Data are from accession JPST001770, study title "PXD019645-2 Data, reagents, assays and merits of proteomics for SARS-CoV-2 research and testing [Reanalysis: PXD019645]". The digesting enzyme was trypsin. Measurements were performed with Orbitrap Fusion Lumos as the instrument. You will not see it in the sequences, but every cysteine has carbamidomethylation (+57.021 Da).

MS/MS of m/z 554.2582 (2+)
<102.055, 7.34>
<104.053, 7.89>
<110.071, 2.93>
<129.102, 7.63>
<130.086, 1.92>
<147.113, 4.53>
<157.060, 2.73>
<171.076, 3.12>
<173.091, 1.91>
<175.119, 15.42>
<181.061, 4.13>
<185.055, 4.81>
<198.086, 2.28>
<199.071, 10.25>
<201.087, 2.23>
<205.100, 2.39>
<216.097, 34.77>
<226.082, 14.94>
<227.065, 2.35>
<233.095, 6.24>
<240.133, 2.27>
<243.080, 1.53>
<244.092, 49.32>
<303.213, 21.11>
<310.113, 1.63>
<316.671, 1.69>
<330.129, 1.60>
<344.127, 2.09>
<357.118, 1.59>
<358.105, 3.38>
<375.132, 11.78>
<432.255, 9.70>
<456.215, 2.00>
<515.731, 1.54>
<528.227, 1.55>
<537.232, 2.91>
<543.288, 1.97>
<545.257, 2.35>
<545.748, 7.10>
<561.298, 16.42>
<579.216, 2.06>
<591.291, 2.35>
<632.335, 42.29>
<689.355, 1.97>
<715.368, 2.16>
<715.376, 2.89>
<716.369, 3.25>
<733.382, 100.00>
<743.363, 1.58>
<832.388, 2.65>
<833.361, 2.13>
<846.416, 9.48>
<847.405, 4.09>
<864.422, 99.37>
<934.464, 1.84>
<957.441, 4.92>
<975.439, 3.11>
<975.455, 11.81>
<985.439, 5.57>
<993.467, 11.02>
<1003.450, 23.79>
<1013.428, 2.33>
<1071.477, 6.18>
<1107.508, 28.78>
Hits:
* NEMTAEEKR, probability 0.99
Molecular formula: C43H74N14O18S
Precursor mass error: -0.7 ppm
Matched intensity: 80%
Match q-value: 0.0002
Neutral mass: 1106.502 Da
Residues whose order the peaks leave open: none
Ion assignments:
ion	m/z
immonium E	102.06
immonium M	104.05
internal TA	173.09
y1	175.12
internal AE	201.09
internal MT-28	205.10
a2	216.10
b2-18	226.08
b2-17	227.07
internal MT	233.10
b2	244.09
y2	303.21
y5(2+)	316.67
internal AEE	330.13
b3-18	357.12
b3-17	358.11
b3	375.13
y3	432.26
y4-18	543.29
precursor-18(2+)	545.26
precursor-17(2+)	545.75
y4	561.30
y5	632.34
y6-18	715.38
y6	733.38
y7-18	846.42
y7	864.42
y8-18	975.46
y8	993.47
precursor	1107.51